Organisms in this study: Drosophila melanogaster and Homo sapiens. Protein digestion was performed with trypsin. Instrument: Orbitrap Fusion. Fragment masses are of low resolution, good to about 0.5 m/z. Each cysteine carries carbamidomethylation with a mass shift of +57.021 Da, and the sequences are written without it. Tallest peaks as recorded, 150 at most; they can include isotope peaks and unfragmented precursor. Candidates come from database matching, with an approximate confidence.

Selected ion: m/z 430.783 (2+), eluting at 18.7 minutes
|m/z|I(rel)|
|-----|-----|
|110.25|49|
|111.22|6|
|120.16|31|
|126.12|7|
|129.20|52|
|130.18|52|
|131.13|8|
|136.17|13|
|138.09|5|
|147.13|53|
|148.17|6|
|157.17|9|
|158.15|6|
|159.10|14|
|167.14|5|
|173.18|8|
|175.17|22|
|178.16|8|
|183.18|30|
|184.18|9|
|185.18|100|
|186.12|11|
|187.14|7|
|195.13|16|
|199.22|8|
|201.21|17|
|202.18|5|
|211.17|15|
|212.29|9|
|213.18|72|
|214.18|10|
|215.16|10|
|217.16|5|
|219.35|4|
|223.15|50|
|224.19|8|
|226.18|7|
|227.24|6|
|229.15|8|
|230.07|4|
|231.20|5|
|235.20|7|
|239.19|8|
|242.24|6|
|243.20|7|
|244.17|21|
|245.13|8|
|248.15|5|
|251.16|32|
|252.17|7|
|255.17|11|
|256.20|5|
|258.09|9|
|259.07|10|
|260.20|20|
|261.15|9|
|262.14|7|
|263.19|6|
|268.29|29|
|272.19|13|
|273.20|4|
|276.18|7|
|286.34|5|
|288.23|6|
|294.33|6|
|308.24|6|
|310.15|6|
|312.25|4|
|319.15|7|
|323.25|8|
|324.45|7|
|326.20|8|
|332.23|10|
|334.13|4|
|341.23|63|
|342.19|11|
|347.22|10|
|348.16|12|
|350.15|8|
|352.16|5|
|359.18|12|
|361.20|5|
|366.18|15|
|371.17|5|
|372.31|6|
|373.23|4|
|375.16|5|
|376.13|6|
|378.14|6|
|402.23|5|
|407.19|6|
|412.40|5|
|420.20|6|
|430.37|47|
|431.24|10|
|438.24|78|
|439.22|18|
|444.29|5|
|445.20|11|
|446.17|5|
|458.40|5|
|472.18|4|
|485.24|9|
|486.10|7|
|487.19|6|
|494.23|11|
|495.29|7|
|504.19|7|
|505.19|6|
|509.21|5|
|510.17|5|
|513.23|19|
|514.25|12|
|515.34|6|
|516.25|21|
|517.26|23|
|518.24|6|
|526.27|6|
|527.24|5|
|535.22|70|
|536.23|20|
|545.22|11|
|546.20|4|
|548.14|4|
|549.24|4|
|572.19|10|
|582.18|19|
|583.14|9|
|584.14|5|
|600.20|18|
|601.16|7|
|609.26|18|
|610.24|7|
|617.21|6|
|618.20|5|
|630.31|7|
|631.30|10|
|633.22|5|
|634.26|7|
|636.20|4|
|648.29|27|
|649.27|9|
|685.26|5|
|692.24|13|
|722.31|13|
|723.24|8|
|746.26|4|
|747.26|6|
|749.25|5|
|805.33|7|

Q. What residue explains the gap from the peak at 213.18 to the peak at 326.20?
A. They sit 113.02 apart, and that matches leucine or isoleucine (L/I) (residue mass 113.08).

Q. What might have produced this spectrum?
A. LVLPPPPK (confident, 99%)

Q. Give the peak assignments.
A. 147.13 y1 +K, 244.17 y2 +P, 341.23 y3 +P, 438.24 y4 +P, 535.22 y5 +P, 268.29 y5²⁺, 648.29 y6 +L, 213.18 b2 +LV, 326.20 b3 +L, 129.20 y1-H2O, 226.18 y2-H2O, 323.25 y3-H2O, 195.13 b2-H2O, 308.24 b3-H2O, 185.18 a2, 439.22 y4 M+1, 536.23 y5 M+1, 649.27 y6 M+1

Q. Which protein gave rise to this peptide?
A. General transcription factor IIH subunit 3 (Tfb4, Q8SZ89, Drosophila melanogaster), residues 231 to 238.

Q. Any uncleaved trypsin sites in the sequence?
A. Count: 0.

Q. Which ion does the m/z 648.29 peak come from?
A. The peak at m/z 648.29 is the ion y6, which here means the last 6 residues (LPPPPK), charge 1+.